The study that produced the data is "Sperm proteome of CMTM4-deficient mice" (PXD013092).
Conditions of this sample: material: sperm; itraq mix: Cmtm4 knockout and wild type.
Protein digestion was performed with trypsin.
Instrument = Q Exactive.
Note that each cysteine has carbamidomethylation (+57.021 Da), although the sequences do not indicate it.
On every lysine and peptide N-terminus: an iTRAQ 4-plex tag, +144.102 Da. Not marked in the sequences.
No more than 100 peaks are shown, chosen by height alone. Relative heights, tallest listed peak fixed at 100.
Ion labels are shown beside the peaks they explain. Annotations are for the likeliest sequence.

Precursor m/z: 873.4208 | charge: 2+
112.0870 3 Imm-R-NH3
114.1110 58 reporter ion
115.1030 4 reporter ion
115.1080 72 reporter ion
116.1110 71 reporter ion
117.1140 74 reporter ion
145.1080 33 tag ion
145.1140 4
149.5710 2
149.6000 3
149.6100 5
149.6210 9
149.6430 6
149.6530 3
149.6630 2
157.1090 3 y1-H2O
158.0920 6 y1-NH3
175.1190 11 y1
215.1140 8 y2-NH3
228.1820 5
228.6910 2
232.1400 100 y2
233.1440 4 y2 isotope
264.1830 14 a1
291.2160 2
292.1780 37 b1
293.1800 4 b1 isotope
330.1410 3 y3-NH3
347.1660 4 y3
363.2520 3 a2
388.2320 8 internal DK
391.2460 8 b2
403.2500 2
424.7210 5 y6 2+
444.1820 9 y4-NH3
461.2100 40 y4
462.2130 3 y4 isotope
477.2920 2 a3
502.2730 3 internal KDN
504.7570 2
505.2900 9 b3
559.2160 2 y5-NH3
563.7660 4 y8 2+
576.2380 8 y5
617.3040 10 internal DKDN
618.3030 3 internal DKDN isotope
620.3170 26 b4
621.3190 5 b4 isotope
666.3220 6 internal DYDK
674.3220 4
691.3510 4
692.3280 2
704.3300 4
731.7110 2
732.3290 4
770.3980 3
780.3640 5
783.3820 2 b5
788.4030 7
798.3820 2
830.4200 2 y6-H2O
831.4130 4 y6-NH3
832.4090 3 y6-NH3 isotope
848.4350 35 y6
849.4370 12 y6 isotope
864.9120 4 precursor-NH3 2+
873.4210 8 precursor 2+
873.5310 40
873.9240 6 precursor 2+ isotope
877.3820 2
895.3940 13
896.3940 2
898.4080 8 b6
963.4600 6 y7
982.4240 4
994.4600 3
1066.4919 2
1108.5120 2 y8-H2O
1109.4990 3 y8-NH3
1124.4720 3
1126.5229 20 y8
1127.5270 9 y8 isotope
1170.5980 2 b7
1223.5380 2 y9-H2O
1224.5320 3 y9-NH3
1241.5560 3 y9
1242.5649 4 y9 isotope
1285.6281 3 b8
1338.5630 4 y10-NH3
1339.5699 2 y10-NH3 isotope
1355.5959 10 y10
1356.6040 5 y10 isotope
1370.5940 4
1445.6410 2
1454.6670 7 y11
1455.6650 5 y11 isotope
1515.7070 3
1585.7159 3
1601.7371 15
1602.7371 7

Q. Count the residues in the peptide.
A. The peptide has 12 residues.

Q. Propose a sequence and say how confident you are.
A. FVNDYDKDNDGR
Estimated confidence: 99%

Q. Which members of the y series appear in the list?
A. y1, y2, y3, y4, y5, y6, y7, y8, y9, y10 and y11.